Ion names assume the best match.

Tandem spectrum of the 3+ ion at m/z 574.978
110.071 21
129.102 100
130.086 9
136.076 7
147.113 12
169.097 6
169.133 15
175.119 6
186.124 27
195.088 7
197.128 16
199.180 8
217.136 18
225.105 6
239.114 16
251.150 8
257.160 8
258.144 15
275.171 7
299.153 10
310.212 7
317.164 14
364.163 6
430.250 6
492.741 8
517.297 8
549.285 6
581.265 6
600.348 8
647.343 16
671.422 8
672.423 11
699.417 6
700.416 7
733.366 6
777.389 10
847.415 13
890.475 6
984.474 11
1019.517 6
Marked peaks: 110.071 H immonium, 129.102 y1-H2O, 130.086 y1-NH3, 147.113 y1, 169.097 b2-NH3, 186.124 b2, 257.160 y2-H2O, 258.144 y2-NH3, 275.171 y2, 299.153 b3-H2O, 310.212 int. IPV, 317.164 b3, 430.250 b4, 492.741 y8++, 517.297 y4, 549.285 y9++, 647.343 y11++, 733.366 y6, 847.415 y7, 984.474 y8
Proposed peptide: GKMIPVLHNTDLEQK [99%]
Modifications: none | Intensity explained: 63% | Cleavages seen: 10 of 14 | Order not fixed by the main ion series: G1-K2, P5-V6, T10-D11, L12-E13

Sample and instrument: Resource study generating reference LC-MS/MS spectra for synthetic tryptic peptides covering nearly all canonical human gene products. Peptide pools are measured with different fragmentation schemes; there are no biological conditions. The sample: run type: standard. The method of fragmentation was HCD. The sample consists of synthetic peptides.